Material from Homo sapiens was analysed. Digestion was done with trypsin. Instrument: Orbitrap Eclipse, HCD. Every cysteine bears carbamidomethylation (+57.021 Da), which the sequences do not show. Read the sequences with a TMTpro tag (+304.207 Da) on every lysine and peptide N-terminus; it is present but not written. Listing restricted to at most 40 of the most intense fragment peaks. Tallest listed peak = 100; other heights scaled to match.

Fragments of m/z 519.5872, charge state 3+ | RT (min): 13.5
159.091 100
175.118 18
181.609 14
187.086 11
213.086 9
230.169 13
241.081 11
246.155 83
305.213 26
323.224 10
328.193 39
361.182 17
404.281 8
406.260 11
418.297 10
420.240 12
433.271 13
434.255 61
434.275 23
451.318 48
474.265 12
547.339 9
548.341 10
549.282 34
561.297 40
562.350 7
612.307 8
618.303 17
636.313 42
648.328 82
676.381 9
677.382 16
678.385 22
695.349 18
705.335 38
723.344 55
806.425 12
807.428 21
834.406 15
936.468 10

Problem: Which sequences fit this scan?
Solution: EDSSWSSLDAR
Est. probability: 99%
Also possible: none found

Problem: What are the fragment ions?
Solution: 159.091: immonium W; 175.118: y1+; 246.155: y2+; 305.213: whole tag; 361.182: y3+; 406.260: a1+; 434.255: b1+; 474.265: y4+; 549.282: b2+; 561.297: y5+; 618.303: b3-H2O+; 636.313: b3+; 648.328: y6+; 695.349: a4+; 705.335: b4-H2O+; 723.344: b4+; 834.406: y7+

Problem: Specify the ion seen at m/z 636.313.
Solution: The signal at m/z 636.313 corresponds to b3+, namely the first 3 residues (EDS), charge 1+.